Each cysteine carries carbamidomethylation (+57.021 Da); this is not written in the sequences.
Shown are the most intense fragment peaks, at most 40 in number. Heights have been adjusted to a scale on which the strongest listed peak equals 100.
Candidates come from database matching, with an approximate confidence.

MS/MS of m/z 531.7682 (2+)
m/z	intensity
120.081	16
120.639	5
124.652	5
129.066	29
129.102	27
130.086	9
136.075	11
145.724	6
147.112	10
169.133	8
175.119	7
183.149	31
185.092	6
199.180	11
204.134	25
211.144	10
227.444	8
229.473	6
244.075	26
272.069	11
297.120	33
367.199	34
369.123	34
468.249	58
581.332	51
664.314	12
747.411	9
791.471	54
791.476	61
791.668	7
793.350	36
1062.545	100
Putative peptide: [Gln->pyro-Glu]-QCPLLTYGK
Probability correct: 99%
Not ruled out: -
PTMs: cyclisation to pyroglutamate on the N-terminus | Formula: C48H75N11O14S | Calculated monoisotopic mass: 1061.5216 Da | Intensity explained: 52% | Observed mass: 1061.522 Da | Order not fixed by the main ion series: Q1-C2
Assignments:
129.102	y1-H2O
130.086	y1-NH3
136.075	imm. Y
147.112	y1
183.149	PL-CO internal
204.134	y2
211.144	PL internal
244.075	a2
272.069	b2
367.199	y3
369.123	b3
468.249	y4
581.332	y5
791.471	y7

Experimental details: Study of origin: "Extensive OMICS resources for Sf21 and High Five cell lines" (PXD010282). Organisms in this study: Spodoptera frugiperda and Trichoplusia ni. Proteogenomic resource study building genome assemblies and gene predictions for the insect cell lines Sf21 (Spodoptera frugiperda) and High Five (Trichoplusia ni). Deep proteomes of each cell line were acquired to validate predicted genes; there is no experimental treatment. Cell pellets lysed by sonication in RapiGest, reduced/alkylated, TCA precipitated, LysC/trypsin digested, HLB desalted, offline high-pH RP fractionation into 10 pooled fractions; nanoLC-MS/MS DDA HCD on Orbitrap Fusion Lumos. Experimental condition: strain: High Five; material: cells; extract: tryptic peptides, high pH reversed-phase prefractionated; method: MaxQuant Andromeda peak list, HCD FTMS. The proteins had been digested by trypsin. Fragment m/z values are singly charged equivalents where a charge could be assigned, and as recorded otherwise.